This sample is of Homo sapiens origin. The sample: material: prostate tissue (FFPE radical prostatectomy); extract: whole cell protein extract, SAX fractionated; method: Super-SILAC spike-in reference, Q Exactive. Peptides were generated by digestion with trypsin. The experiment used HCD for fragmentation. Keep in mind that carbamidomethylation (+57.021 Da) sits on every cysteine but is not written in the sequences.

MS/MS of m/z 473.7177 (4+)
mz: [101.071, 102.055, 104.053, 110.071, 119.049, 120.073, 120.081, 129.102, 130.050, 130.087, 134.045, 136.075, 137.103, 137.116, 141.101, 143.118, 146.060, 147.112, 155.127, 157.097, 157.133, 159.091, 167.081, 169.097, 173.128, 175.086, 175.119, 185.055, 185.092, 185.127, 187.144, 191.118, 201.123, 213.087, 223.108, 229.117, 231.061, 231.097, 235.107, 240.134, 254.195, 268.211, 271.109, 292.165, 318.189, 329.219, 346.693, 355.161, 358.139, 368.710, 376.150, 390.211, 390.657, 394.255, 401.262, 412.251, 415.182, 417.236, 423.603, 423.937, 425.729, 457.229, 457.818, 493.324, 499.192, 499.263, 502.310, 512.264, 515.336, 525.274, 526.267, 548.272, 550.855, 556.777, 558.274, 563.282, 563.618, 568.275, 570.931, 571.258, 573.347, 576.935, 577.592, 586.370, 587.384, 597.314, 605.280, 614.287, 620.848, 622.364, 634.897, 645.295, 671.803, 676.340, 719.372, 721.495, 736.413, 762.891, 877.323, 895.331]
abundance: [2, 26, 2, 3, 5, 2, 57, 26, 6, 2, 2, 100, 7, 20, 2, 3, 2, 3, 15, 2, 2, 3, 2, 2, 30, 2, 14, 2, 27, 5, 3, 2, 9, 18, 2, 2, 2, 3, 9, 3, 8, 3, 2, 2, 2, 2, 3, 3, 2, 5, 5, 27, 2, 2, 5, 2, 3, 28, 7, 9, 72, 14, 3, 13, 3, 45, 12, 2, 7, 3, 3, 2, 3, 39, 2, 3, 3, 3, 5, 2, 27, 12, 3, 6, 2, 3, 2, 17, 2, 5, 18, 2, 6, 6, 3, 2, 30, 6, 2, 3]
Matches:
- YKEEN[Deamidated]DDFASFRVDR, 99%
Elemental formula: C82H118N22O30; Precursor error: +1.7 ppm; Explained intensity: 46%; Protein's organism: Homo sapiens; Measured neutral mass: 1890.842 Da; Order not fixed by the main ion series: F11-D14
Fragment matches:
- y1, 175.12
- y5(2+), 346.69
- y6(2+), 390.21
- y7(2+), 425.73
- y8(2+), 499.26
- y9(2+), 556.78
- y10(2+), 614.29
- y11(2+), 671.80
- y14(3+), 576.94
- b2, 292.17
- b6(2+), 390.66
- b7, 895.33
- y10-H2O(2+), 605.28
- b7-H2O, 877.32
- N[Deamidated]D internal, 231.06
- SF internal, 235.11
- imm(E), 102.06
- imm(F), 120.08
- imm(Y), 136.08